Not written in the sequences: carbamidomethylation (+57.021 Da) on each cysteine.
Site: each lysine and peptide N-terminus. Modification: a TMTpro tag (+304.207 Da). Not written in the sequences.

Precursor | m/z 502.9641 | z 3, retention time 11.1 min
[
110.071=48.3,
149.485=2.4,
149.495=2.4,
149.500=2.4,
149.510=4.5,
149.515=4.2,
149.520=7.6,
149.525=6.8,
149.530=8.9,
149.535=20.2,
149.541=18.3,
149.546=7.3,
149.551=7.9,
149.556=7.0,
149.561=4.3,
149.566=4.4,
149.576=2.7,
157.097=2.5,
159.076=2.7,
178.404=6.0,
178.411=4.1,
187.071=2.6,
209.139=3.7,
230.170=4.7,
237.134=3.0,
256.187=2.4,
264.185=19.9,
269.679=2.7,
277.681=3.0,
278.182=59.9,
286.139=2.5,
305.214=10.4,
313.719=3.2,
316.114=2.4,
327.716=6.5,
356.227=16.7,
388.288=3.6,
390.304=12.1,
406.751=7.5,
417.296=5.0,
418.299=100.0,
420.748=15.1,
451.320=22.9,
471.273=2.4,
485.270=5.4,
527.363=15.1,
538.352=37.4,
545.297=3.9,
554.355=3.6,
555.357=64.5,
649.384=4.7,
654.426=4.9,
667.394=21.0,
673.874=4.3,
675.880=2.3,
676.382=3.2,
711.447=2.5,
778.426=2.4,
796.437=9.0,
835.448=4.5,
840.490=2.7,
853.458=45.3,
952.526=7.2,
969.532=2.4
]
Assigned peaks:
110.071	H immonium
157.097	int. VG
159.076	int. GE-CO
187.071	int. GE
209.139	int. HV-CO
237.134	int. HV
269.679	y2^2
278.182	b2^2
286.139	int. VGE
305.214	intact tag
316.114	int. GEE
327.716	b3^2
356.227	b4^2
390.304	a1
418.299	b1
420.748	b5^2
451.320	y1
485.270	b6^2
527.363	a2
538.352	y2
545.297	y7^2
555.357	b2
649.384	y3-H2O
654.426	b3
667.394	y3
711.447	b4
778.426	y4-H2O
796.437	y4
835.448	y5-H2O
840.490	b5
853.458	y5
952.526	y6
969.532	b6
Call: LHVGEESK
ID confidence: 0.99
Chemical formula: C54[13C]14H113N13[15N]4O20 | Matched intensity: 75% | Backbone bonds with an ion: 7 of 7 | From protein: Phosphatidylinositol 5-phosphate 4-kinase type-2 beta (PIP4K2B, P78356) | Organism: Homo sapiens

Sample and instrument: The sample analysed here came from Homo sapiens. The protease used was trypsin. Fragment spectra were generated by HCD and measured on Orbitrap Fusion Lumos.